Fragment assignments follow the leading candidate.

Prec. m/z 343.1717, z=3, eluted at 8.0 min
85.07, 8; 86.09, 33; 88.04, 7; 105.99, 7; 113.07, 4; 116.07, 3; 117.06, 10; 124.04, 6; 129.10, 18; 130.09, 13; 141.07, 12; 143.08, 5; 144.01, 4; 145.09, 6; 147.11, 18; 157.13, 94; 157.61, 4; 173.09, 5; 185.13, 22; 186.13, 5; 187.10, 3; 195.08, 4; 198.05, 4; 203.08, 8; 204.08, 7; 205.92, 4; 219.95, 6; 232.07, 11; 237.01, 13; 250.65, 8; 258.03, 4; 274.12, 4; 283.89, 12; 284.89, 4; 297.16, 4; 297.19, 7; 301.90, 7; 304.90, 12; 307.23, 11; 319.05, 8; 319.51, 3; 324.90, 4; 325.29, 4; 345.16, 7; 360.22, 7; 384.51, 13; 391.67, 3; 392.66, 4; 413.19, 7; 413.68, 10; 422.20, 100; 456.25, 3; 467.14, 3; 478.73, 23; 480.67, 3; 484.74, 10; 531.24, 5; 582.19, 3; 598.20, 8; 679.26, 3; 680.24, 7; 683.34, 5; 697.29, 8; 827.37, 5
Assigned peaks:
147.11 → y1 +K
360.22 → y3 +NV
683.34 → y6 +ADH
422.20 → y7++ +C[Carbamidomethyl]
478.73 → y8++ +L
185.13 → b2 +AL
345.16 → b3 +C[Carbamidomethyl]
391.67 → b7++
129.10 → y1-H2O
130.09 → y1-NH3
413.19 → y7-H2O++
413.68 → y7-NH3++
157.13 → a2
204.08 → internal C[Carbamidomethyl]A-CO
232.07 → internal C[Carbamidomethyl]A
274.12 → internal LC[Carbamidomethyl]
86.09 → L/I immonium
88.04 → D immonium
Top candidate: ALC[Carbamidomethyl]ADHNVK (0.99)
Modified residues: carbamidomethylation on C3
Formula: C42H70N14O14S
Calculated mass: 1026.4917 Da
Precursor mass error: +1.6 ppm
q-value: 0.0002
Observed mass: 1026.493 Da
Stretches of unproven order: A4-H6

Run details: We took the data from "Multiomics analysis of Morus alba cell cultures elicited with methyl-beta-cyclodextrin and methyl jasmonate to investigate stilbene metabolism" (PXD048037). Organism of origin: Morus alba. Digestion was done with trypsin. Fragmentation by CID; spectra measured on 6550 iFunnel Q-TOF LC/MS.